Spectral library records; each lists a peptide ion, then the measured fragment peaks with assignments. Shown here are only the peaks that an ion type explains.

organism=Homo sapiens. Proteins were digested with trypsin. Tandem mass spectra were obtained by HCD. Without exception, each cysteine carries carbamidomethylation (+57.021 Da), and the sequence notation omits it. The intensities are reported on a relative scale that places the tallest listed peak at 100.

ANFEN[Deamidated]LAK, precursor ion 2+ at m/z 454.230
(186.087; 35) "b2"
(201.124; 7) "y2-NH3"
(218.150; 31) "y2"
(229.119; 5) "int N[Deamidated]L"
(249.124; 4) "int FE-CO"
(277.117; 4) "int FE"
(331.233; 19) "y3"
(340.153; 5) "int EN[Deamidated]L-H2O"
(358.159; 5) "int EN[Deamidated]L"
(361.690; 5) "y6²⁺"
(392.146; 27) "int FEN[Deamidated]"
(445.173; 5) "b4-NH3"
(446.260; 61) "y4"
(557.293; 7) "y5-H2O"
(575.305; 44) "y5"
(722.366; 100) "y6"
(819.388; 36) "y7-NH3"
(836.420; 15) "y7"
Reliability: very high, 99%